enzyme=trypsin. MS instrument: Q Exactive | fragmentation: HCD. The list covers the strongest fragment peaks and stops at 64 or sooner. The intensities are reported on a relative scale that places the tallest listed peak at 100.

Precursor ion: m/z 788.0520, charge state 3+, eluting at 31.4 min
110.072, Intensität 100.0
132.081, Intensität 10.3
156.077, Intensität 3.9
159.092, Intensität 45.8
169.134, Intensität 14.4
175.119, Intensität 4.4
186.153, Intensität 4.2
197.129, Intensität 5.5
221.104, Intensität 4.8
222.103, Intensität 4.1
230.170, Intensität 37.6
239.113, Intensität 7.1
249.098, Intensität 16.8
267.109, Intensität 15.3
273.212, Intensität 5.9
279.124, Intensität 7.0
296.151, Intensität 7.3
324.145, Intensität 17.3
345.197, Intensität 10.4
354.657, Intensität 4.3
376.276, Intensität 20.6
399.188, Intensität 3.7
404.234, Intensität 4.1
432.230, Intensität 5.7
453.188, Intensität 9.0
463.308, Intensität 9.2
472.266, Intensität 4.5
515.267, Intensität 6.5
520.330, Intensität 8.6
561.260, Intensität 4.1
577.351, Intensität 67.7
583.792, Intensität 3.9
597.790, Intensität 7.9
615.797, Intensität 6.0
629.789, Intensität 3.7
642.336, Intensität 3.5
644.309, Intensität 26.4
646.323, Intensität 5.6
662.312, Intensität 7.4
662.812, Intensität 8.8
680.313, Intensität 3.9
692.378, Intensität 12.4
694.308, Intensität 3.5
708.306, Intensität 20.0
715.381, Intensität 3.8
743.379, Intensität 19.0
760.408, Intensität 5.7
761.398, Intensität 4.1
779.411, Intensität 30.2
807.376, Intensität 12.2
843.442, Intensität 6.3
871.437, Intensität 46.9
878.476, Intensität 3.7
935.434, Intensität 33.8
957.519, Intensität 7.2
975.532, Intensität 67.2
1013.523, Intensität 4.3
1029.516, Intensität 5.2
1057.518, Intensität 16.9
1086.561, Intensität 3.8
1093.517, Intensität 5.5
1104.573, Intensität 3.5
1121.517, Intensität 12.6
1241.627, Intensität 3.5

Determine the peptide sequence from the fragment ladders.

The 3+ precursor ion, m/z 788.0520, has neutral mass 2361.134 Da.

Series: y; read from: C-terminus; start: water plus a proton (19.018):
y1 376.276: +357.258 = K(+229.16)
y2 463.308: +87.032 = S
y3 520.330: +57.022 = G
y4 577.351: +57.021 = G
y5 692.378: +115.027 = D
y6 779.411: +87.033 = S
y7 878.476: +99.065 = V
y8 975.532: +97.056 = P
y9 1104.573: +129.041 = E
y10 1241.627: +137.054 = H
Gap between the last y ion and the whole peptide (MH+): 1120.51 = an unassigned stretch

Stepping through the b ions from the N-terminus, beginning from a proton (1.007):
b1 345.197: +344.190 = D with the terminal +229.16
b2 432.230: +87.033 = S
b4 708.306: +276.076 = a gap that fits E + M(+15.99) (order open)
b5 807.376: +99.070 = V
b6 935.434: +128.058 = Q
b7 1121.517: +186.083 = W

Together the steps give (+229.16)-DS{276.076}VQWHEPVSDGGSK(+229.16), with each open stretch written as its mass.

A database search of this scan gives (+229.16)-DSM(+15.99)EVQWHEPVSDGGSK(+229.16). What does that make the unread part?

Gap 276.076 -> M(+15.99)E (276.078)
Its calculated mass is 2361.131 Da, and the precursor gives 2361.134.

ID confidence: 99%
Peak assignments: 110.072 immonium H | 159.092 immonium W | 169.134 internal-PV-CO | 197.129 internal-PV | 230.170 intact tag | 239.113 internal-HE-CO | 249.098 internal-HE-H2O | 267.109 internal-HE | 296.151 internal-WH-CO | 324.145 internal-WH | 345.197 b1+ | 376.276 y1+ | 399.188 internal-PVSD | 404.234 a2+ | 432.230 b2+ | 453.188 internal-WHE | 463.308 y2+ | 515.267 b3-CH4SO+ | 520.330 y3+ | 561.260 b3-H2O+ | 577.351 y4+ | 629.789 b8++ | 644.309 y15+++ | 680.313 a4+ | 692.378 y5+ | 694.308 b9++ | 708.306 b4+ | 743.379 b5-CH4SO+ | 761.398 y6-H2O+ | 779.411 y6+ | 807.376 b5+ | 871.437 b6-CH4SO+ | 878.476 y7+ | 935.434 b6+ | 957.519 y8-H2O+ | 975.532 y8+ | 1057.518 b7-CH4SO+ | 1086.561 y9-H2O+ | 1093.517 a7+ | 1104.573 y9+ | 1121.517 b7+ | 1241.627 y10+